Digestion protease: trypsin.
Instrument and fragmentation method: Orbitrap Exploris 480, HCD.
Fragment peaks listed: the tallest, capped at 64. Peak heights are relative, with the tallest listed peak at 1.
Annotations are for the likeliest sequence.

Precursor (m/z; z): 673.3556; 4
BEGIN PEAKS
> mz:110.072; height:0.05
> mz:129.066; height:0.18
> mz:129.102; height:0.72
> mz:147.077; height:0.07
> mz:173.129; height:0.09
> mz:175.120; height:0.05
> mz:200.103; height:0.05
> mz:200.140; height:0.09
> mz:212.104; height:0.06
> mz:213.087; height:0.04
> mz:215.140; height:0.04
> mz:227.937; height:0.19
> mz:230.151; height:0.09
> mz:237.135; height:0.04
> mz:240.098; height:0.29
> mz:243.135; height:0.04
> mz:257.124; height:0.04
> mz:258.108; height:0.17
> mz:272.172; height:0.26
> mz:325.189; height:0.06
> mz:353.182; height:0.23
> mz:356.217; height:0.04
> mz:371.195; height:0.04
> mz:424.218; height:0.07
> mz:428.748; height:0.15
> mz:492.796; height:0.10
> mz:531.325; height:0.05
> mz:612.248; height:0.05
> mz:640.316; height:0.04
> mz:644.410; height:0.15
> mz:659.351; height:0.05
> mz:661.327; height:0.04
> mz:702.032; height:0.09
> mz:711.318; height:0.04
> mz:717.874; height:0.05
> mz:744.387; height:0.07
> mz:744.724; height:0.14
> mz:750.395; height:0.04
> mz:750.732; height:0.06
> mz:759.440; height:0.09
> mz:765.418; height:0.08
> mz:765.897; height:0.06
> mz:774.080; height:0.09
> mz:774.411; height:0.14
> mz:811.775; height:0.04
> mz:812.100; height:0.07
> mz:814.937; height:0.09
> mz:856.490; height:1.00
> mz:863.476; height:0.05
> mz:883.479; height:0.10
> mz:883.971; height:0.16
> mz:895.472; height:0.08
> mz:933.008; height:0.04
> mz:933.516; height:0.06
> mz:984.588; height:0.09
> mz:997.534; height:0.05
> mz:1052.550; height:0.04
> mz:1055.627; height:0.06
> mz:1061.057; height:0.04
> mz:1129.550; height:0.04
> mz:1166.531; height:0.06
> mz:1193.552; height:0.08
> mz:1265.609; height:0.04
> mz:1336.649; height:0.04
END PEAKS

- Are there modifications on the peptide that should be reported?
  No.

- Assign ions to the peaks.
  y1+ +R (175.120) | y5+ (531.325) | y6+ +L (644.410) | y7+ +D (759.440) | y8+ +P (856.490) | y8++ (428.748) | y9+ +K (984.588) | y9++ (492.796) | y10+ +A (1055.627) | y14++ (765.418) | y15++ +V (814.937) | y16++ +H (883.479) | y17++ +V (933.008) | y19++ +QQ (1061.057) | y20+++ +Q (750.395) | y21+++ +A (774.080) | y22+++ +L (811.775) | b2+ +EQ (258.108) | b3+ +L (371.195) | y19-NH3++ (1052.550) | b2-H2O+ (240.098) | b3-H2O+ (353.182) | b4-H2O+ (424.218) | int AQ (200.103) | int AK (200.140) | int PD (213.087) | int LT (215.140) | int VH (237.135) | int QQ (257.124) | immonium H (110.072) | y20+++ isotope (750.732) | y21+++ isotope (774.411) | y17++ isotope (933.516)

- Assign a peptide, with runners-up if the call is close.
  EQLAQQQVHVEMDVAKPDLTAALR, probability 0.99